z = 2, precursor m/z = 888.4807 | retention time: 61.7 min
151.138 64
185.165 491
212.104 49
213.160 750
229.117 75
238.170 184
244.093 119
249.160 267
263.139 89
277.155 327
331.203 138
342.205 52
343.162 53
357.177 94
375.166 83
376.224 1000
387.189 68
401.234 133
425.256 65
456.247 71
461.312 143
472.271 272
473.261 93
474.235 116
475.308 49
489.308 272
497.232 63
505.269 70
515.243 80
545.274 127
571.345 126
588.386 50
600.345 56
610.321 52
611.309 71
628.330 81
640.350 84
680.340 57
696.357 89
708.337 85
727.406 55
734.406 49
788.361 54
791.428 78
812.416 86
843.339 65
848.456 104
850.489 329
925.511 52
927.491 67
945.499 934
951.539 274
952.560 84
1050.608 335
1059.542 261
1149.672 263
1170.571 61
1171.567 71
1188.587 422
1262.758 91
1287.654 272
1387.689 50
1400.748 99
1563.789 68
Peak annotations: [(151.14, "y1"), (185.17, "a2"), (212.10, "internal NP"), (213.16, "b2"), (229.12, "internal VE"), (238.17, "y2"), (244.09, "internal EN"), (249.16, "internal YL-CO"), (263.14, "internal VY"), (277.16, "internal YL"), (342.21, "internal LVE"), (343.16, "internal VEN"), (375.17, "internal PGGY"), (376.22, "b3"), (401.23, "y3"), (456.25, "internal LVEN"), (461.31, "a4"), (472.27, "y4"), (474.24, "internal PGGYV"), (489.31, "b4"), (505.27, "internal YLVE"), (545.27, "internal PGGYVA"), (571.35, "y5"), (734.41, "y6"), (791.43, "y7"), (927.49, "y9-H2O"), (945.50, "y9"), (1059.54, "y10"), (1170.57, "y11-H2O"), (1171.57, "y11-NH3"), (1188.59, "y11"), (1287.65, "y12"), (1400.75, "y13"), (1563.79, "y14")]
Shortlist:
  LVYLVENPGGYVAYSK(+4): 99%
Elemental formula: C84H122[2H]4N18O24
Monoisotopic mass: 1774.9443 Da
Precursor error: +1.4 ppm
Share of listed intensity explained: 70%
Bond coverage: 13 of 15
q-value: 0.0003
From protein: Transferrin receptor protein 1 (TFRC, P02786)
Residues: 209-224
Taxon: Homo sapiens

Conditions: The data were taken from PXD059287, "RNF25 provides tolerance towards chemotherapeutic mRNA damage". Source organism: Homo sapiens. Experimental condition: strain: HAP1; material: cells; dose: 5 µM; time: 4 hours; extract: diGly (ubiquitin remnant) peptide enrichment. Proteolysis: trypsin. Spectra were acquired by HCD fragmentation; the instrument was Q Exactive Plus.